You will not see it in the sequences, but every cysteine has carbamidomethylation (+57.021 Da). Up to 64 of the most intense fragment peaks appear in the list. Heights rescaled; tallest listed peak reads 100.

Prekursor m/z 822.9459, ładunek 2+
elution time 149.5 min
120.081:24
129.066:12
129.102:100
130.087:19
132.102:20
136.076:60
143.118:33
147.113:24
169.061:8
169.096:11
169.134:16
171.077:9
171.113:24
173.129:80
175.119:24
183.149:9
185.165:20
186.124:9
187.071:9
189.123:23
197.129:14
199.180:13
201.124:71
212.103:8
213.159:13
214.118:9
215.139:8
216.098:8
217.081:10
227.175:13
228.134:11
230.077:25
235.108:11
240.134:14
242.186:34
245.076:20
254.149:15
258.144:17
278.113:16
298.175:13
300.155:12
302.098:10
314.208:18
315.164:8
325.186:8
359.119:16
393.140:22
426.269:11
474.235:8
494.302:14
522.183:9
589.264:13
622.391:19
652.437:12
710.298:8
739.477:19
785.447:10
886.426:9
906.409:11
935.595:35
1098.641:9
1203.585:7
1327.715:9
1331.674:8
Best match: SILKPLSPVYNDEGL
Chance of being right: 99%
Next best: none found
Formula: C75H121N17O24
Protein match: Ubiquinol-cytochrome c reductase complex assembly factor 1 (LOC100226846, A0A674GLC0)
Location: 288-302
Residues the ladder does not order: S1-I2, P5-L6, P8-V9, N11-D12
Assigned peaks: 132.102 (y1), 189.123 (y2), 710.298 (y6), 906.409 (y8), 1203.585 (y11), 1331.674 (y12), 201.124 (b2), 314.208 (b3), 652.437 (b6), 739.477 (b7), 935.595 (b9), 1098.641 (b10), 1327.715 (b12), 171.113 (y2-H2O), 300.155 (y3-H2O), 173.129 (a2), 298.175 (int. PLS), 302.098 (int. DEG), 359.119 (int. NDE), 393.140 (int. YND), 426.269 (int. KPLS), 474.235 (int. PVYN), 522.183 (int. YNDE), 589.264 (int. PVYND), 136.076 (Imm-Y)

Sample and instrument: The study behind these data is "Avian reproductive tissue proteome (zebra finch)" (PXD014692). Source species: Taeniopygia guttata. Conditions of this sample: run type: fraction series; extract: RIPA buffer protein extract, SDS-PAGE in-gel tryptic digest. Enzyme used for proteolysis: trypsin. Data were collected with HCD fragmentation on Q Exactive.